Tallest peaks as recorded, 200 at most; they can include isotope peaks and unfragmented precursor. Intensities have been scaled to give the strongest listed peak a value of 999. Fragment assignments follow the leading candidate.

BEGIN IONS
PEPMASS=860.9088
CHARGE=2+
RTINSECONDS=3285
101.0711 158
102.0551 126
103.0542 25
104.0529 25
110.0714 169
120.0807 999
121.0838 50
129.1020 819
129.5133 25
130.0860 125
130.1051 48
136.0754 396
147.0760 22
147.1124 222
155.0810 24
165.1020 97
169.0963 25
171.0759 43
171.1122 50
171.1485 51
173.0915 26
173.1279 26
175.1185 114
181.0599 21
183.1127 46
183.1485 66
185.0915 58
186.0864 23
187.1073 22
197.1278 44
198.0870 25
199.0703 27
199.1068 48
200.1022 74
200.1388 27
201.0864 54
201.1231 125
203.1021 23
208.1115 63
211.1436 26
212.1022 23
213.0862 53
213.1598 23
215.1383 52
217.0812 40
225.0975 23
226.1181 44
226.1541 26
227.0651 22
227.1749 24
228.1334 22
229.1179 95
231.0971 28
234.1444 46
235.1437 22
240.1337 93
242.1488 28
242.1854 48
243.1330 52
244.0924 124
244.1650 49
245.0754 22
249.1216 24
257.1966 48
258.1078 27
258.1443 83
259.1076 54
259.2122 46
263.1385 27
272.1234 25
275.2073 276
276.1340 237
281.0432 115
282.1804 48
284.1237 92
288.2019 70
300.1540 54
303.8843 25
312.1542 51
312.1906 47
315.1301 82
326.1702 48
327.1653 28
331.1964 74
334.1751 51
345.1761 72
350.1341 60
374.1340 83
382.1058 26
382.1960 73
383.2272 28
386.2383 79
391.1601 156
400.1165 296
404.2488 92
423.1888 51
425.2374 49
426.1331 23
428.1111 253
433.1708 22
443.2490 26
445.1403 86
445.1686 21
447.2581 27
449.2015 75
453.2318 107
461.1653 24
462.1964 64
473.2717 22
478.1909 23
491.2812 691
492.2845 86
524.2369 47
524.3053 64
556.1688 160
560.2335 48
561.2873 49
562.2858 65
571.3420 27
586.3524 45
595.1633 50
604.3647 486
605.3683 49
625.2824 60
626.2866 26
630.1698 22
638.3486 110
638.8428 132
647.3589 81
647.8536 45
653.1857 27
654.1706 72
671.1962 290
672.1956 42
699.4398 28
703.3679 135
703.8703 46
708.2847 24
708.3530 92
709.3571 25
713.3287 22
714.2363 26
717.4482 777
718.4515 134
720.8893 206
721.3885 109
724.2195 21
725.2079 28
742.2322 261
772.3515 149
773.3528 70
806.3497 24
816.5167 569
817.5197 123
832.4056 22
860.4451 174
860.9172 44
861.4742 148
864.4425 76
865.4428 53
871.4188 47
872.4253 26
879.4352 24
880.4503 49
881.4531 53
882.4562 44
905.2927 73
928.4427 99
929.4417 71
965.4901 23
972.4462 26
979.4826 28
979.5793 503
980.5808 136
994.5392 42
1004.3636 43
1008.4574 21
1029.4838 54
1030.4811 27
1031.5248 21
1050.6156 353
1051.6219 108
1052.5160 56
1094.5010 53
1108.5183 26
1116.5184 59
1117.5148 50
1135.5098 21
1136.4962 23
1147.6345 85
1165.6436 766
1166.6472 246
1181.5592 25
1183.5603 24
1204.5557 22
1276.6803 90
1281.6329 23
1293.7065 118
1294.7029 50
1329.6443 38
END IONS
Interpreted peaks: 101.0711 [immonium Q], 102.0551 [immonium E], 120.0807 [immonium F], 121.0838 [immonium F M+1], 129.1020 [y1-H2O], 130.0860 [y1-NH3], 130.1051 [y1-H2O M+1], 136.0754 [immonium Y], 147.1124 [y1], 173.1279 [int(LS-CO)], 183.1127 [int(LS-H2O)], 199.0703 [int(SE-H2O)], 201.1231 [int(LS)], 213.1598 [int(VL)], 217.0812 [int(SE)], 227.1749 [int(LL)], 235.1437 [int(YV-CO)], 240.1337 [int(EK-H2O)], 244.0924 [int(QD)], 257.1966 [y2-H2O], 258.1443 [int(EK)], 263.1385 [int(YV)], 275.2073 [y2], 276.1340 [int(FQ)], 281.0432 [b2], 315.1301 [int(QDA)], 327.1653 [int(SEK-H2O)], 334.1751 [int(AYV)], 345.1761 [int(SEK)], 350.1341 [int(DAY)], 386.2383 [y3-H2O], 391.1601 [int(FQD)], 400.1165 [a3], 404.2488 [y3], 428.1111 [b3], 443.2490 [int(LLSE)], 447.2581 [int(AYVL)], 449.2015 [int(DAYV)], 462.1964 [int(FQDA)], 473.2717 [y4-H2O], 478.1909 [int(QDAY)], 491.2812 [y4], 492.2845 [y4 M+1], 556.1688 [b4], 586.3524 [y5-H2O], 604.3647 [y5], 605.3683 [y5 M+1], 638.3486 [y11-H2O++], 638.8428 [y11-NH3++], 647.3589 [y11++], 653.1857 [b5-H2O], 654.1706 [b5-NH3], 671.1962 [b5], 672.1956 [b5 M+1], 699.4398 [y6-H2O], 714.2363 [a6], 717.4482 [y6], 718.4515 [y6 M+1], 720.8893 [y12++], 721.3885 [y12++ M+1], 724.2195 [b6-H2O], 725.2079 [b6-NH3], 742.2322 [b6], 816.5167 [y7], 817.5197 [y7 M+1], 905.2927 [b7], 979.5793 [y8], 980.5808 [y8 M+1], 1004.3636 [b8], 1050.6156 [y9], 1051.6219 [y9 M+1], 1147.6345 [y10-H2O], 1165.6436 [y10], 1166.6472 [y10 M+1], 1276.6803 [y11-NH3], 1293.7065 [y11], 1294.7029 [y11 M+1]
Ranking:
  C[+47.9847]EFQDAYVLLSEKK [0.85]
Formula: C75H117N17O27S | Calculated mass: 1719.8026 Da | From protein: 60 kDa heat shock protein, mitochondrial (HSPD1, P10809) | Organism: Homo sapiens

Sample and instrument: Sample source (organism): Homo sapiens. Sample details: material: right atrium biopsy; clinical group: mitral valve regurgitation; fraction: 12. Digestion: trypsin. Note that the data were acquired on Q Exactive with HCD fragmentation.